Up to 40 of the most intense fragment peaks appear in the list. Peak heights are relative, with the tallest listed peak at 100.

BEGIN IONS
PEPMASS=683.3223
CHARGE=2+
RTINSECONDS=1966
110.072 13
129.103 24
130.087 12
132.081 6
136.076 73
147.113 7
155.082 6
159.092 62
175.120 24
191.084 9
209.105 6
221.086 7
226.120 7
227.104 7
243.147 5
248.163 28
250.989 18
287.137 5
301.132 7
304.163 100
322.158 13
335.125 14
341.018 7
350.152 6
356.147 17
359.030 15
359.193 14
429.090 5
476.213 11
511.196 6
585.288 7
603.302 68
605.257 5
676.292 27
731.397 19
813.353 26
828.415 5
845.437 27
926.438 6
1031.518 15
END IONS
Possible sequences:
* (ac)-EYWNKPEETK, probability 99%
Elemental formula: C62H88N14O21
Theoretical neutral mass: 1364.6248 Da
Mass error: +3.8 ppm
Bonds covered: 6 of 9
Source protein: Malonate--CoA ligase ACSF3, mitochondrial (ACSF3, Q4G176)
Location: 435-444
Species: Homo sapiens
Precursor neutral mass: 1364.630 Da
Interpreted peaks: 129.103: y1-H2O | 130.087: y1-NH3 | 136.076: Imm-Y | 147.113: y1 | 159.092: Imm-W | 227.104: PE internal | 243.147: NK internal | 248.163: y2 | 301.132: WN internal | 322.158: YW-CO internal | 335.125: b2 | 350.152: YW internal | 356.147: PEE internal | 359.193: y3-H2O | 585.288: y5-H2O | 603.302: y5 | 731.397: y6 | 828.415: y7-NH3 | 845.437: y7 | 1031.518: y8

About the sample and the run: The sample is from Homo sapiens. The peptides result from digestion with trypsin. Fragmentation technique: HCD.